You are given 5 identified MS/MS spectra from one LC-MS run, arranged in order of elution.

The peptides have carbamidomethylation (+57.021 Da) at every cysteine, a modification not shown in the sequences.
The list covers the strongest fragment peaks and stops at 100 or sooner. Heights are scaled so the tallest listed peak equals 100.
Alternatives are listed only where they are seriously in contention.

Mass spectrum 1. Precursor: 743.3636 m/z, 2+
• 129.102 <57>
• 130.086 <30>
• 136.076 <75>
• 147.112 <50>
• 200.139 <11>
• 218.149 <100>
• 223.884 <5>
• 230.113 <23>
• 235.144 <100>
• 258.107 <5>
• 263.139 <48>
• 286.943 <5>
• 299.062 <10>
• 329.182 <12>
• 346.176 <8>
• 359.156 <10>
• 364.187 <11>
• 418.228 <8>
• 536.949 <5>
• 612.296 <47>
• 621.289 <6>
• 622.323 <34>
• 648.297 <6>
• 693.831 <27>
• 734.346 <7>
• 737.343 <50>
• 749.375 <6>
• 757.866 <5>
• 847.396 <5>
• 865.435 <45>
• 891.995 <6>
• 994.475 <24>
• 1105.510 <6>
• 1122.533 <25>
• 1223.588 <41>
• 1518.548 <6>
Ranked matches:
1. VYTQEKDGFAEAK 0.99
Theoretical neutral mass: 1484.7147 Da | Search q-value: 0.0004 | Observed mass: 1484.713 Da
Matched peaks: a2 at 235.144, y2 at 218.149, Imm-Y at 136.076, y1-H2O at 129.102, y1 at 147.112, y7 at 737.343, b2 at 263.139, y11++ at 612.296, y8 at 865.435, y11 at 1223.588, y6 at 622.323, y1-NH3 at 130.086, y12++ at 693.831, y10 at 1122.533, y9 at 994.475, int(TQ) at 230.113, y3-H2O at 329.182, b3 at 364.187, y2-H2O at 200.139, int(TQE) at 359.156, b3-H2O at 346.176, y4 at 418.228, parent-H2O++ at 734.346, y10-NH3 at 1105.510, b5 at 621.289, b6 at 749.375, int(QE) at 258.107, b7-NH3 at 847.396

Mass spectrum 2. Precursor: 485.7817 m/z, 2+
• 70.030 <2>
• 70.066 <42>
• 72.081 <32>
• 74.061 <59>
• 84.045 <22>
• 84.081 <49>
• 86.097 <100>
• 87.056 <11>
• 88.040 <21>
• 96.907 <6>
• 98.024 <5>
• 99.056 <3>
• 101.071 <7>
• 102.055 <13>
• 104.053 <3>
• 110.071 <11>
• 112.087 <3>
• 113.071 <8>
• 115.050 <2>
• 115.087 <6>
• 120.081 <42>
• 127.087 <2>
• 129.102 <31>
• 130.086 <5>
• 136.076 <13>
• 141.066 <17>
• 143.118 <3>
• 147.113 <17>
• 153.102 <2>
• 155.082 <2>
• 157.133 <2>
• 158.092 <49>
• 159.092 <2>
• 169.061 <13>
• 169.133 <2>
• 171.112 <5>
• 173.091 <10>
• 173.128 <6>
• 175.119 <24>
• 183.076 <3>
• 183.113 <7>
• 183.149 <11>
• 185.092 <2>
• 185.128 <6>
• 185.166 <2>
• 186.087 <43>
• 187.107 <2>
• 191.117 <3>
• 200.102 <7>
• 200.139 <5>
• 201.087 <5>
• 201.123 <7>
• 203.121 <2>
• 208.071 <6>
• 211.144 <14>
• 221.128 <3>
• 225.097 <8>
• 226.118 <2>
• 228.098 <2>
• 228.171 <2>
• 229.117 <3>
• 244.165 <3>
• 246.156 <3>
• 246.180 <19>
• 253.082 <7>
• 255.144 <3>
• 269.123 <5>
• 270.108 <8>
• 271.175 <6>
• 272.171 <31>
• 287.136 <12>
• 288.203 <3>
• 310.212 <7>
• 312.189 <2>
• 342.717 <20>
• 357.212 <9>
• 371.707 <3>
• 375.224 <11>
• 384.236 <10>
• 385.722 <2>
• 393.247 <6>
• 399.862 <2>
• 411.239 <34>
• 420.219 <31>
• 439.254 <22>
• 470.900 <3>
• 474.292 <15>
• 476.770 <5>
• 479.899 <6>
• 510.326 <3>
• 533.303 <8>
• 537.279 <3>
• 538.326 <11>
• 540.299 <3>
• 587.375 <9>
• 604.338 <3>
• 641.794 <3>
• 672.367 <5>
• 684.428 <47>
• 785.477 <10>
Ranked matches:
1. NATPLVEVK 0.99
Theoretical neutral mass: 969.5495 Da | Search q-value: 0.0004 | Observed mass: 969.549 Da
Matched peaks: Imm-L/I at 86.097, Imm-T at 74.061, a2 at 158.092, Imm-K-NH3 at 84.081, y6 at 684.428, b2 at 186.087, Imm-P at 70.066, Imm-V at 72.081, y1-H2O at 129.102, int(PLVE) at 439.254, Imm-E-H2O at 84.045, y6++ at 342.717, y2 at 246.180, y1 at 147.113, y4 at 474.292, int(PL) at 211.144, Imm-E at 102.055, b2-NH3 at 169.061, b3 at 287.136, int(PL-CO) at 183.149, int(PLVEV) at 538.326, y3 at 375.224, a1 at 87.056, y7-H2O++ at 384.236, y7 at 785.477, int(AT) at 173.091, y3-H2O at 357.212, y5 at 587.375, b3-NH3 at 270.108, int(PLV) at 310.212, int(VE-CO) at 201.123, y1-NH3 at 130.086, b3-H2O at 269.123, int(VE) at 229.117, int(TPL) at 312.189, int(AT-H2O) at 155.082, y2-H2O at 228.171

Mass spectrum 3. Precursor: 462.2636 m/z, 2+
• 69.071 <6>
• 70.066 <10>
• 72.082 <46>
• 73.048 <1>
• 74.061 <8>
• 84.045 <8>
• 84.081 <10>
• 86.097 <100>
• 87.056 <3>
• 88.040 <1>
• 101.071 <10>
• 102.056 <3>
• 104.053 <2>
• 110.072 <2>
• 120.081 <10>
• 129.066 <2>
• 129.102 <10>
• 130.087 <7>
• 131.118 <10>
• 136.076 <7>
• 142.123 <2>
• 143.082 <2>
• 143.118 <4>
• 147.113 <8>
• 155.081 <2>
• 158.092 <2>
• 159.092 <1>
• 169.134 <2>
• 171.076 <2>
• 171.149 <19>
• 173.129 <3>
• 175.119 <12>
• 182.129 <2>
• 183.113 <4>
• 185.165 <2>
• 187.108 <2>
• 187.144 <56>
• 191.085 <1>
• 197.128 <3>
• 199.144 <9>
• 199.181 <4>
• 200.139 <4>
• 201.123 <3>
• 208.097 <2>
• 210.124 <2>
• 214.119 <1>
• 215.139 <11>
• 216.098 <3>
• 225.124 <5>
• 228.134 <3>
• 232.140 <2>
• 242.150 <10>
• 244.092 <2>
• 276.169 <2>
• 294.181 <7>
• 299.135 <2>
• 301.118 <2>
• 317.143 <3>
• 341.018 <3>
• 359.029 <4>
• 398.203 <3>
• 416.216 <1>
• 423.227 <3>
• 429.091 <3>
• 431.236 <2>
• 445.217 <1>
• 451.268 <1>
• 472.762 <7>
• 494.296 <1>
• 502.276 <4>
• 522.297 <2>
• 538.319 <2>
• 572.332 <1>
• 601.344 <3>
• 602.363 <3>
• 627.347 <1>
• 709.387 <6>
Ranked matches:
1. TLTNTVFK 0.90
Theoretical neutral mass: 922.5124 Da | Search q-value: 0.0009 | Observed mass: 922.513 Da
Matched peaks: Imm-L/I at 86.097, a2 at 187.144, Imm-V at 72.082, b2 at 215.139, Imm-F at 120.081, y1-H2O at 129.102, Imm-K-NH3 at 84.081, a1 at 74.061, y1 at 147.113, y2 at 294.181, y1-NH3 at 130.087, y6 at 709.387, int(TV-H2O) at 183.113, int(TN) at 216.098, b2-H2O at 197.128, int(TV-CO) at 173.129, int(TV) at 201.123, Imm-N at 87.056, int(TNT) at 317.143, int(TNT-H2O) at 299.135, y2-H2O at 276.169, y4 at 494.296, int(TNTV) at 416.216

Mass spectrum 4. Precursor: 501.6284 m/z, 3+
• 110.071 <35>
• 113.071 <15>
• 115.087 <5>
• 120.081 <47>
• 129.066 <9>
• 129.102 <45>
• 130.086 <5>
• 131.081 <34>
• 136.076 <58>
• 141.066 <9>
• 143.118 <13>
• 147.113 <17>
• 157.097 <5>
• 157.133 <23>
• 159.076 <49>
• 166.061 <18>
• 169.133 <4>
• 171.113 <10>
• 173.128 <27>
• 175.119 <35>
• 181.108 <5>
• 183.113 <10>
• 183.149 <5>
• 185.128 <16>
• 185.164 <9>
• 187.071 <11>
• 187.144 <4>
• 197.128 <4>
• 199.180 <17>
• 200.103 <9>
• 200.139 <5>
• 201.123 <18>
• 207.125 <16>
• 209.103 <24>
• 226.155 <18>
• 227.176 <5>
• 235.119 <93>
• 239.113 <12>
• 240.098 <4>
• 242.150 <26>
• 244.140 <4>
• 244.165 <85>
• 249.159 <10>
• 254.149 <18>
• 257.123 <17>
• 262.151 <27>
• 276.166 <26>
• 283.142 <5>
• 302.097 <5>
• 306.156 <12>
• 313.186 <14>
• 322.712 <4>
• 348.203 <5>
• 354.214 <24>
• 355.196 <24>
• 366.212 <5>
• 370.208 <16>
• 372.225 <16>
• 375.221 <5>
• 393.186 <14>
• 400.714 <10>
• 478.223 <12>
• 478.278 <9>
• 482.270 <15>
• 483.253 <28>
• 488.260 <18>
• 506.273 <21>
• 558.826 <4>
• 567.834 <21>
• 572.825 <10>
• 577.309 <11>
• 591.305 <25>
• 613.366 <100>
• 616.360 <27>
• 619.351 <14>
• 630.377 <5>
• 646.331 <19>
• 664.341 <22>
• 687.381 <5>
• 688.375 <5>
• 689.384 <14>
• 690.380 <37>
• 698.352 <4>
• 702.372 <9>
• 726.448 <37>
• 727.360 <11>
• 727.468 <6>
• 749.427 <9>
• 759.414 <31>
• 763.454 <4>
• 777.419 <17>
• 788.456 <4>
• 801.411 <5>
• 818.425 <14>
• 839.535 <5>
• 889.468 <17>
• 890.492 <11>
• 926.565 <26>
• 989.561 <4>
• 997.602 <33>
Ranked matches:
1. ASLPHASIILQQPK 0.99
Theoretical neutral mass: 1501.8617 Da | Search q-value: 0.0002 | Observed mass: 1501.863 Da
Matched peaks: y5 at 613.366, int(PH) at 235.119, y2 at 244.165, b2 at 159.076, y1-H2O at 129.102, y6 at 726.448, Imm-H at 110.071, a2 at 131.081, y9 at 997.602, b8-H2O at 759.414, y4-NH3 at 483.253, y11++ at 616.360, int(SL-CO) at 173.128, int(LQ) at 242.150, y8 at 926.565, y3-H2O at 354.214, y3-NH3 at 355.196, int(HA) at 209.103, b7 at 664.341, b5 at 506.273, y10++ at 567.834, b7-H2O at 646.331, b3-H2O at 254.149, b5-H2O at 488.260, int(SL) at 201.123, y2-H2O at 226.155, int(II-CO) at 199.180, y1 at 147.113, int(QQ) at 257.123, b8 at 777.419, int(PH-CO) at 207.125, y3 at 372.225, int(LQQ) at 370.208, y4-H2O at 482.270, int(PHASII) at 619.351, int(PHAS) at 393.186, int(PHA) at 306.156, b6 at 577.309, int(SL-H2O) at 183.113, a5 at 478.278, b2-H2O at 141.066, a8 at 749.427, int(LPH) at 348.203, int(HA-CO) at 181.108, int(II) at 227.176, y1-NH3 at 130.086, y7 at 839.535, y10-H2O++ at 558.826

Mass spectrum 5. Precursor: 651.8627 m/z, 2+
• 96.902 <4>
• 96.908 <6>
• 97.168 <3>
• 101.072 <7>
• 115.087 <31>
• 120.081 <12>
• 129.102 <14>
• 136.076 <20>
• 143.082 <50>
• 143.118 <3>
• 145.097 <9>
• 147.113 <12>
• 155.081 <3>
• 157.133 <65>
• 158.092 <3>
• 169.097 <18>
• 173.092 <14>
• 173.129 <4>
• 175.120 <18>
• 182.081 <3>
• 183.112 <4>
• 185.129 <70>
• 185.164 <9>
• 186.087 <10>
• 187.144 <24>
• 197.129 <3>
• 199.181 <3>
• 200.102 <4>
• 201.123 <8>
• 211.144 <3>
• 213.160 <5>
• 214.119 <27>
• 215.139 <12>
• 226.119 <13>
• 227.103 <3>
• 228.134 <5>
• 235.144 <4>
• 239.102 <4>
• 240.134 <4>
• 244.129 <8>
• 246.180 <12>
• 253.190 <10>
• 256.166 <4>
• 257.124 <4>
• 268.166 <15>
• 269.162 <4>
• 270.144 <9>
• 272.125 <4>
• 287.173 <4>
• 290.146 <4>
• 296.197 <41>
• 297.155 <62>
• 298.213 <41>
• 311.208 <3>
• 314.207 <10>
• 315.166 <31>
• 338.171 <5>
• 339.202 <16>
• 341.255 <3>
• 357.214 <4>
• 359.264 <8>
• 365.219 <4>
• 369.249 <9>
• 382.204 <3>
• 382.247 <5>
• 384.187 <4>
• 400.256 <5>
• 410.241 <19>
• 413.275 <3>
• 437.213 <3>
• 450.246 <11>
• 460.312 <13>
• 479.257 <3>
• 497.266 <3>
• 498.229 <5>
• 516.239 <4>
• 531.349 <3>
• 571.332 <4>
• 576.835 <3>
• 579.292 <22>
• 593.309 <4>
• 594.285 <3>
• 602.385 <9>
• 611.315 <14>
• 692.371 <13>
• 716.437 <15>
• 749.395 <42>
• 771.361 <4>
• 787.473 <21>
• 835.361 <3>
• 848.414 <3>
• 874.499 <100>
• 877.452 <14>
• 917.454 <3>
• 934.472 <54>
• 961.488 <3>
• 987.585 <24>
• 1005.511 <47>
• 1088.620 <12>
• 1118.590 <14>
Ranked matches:
1. ALLAGQGIEFQR 0.99
Theoretical neutral mass: 1301.7092 Da | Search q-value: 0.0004 | Observed mass: 1301.711 Da
Matched peaks: b2 at 185.129, a2 at 157.133, y8 at 934.472, y9 at 1005.511, y6 at 749.395, b3 at 298.213, y4 at 579.292, y1 at 175.120, y10 at 1118.590, y7 at 877.452, y5 at 692.371, Imm-F at 120.081, y3 at 450.246, b4 at 369.249, Imm-Q at 101.072, int(AGQ) at 257.124, y8-NH3 at 917.454, y1-NH3 at 158.092, a4 at 341.255
Another precursor seems to contribute: AAATISANAATIVK, 2+, precursor 651.38. Ions: b2 at 143.082, y1 at 147.113, b3 at 214.119, y2 at 246.180, b4 at 315.166, y3 at 359.264, y4 at 460.312, y5 at 531.349, y6 at 602.385, y9 at 874.499, y10 at 987.585

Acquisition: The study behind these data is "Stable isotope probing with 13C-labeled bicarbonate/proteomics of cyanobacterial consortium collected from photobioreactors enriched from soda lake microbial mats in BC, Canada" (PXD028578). This one is from Phormidium sp. OSCR. Experimental condition: material: cell pellet; treatment: 13C-bicarbonate (2% 13C); setting: stirred photobioreactor, 16:8 h light:dark. The digestion used trypsin. Mass spectrometer Q Exactive, fragmentation HCD.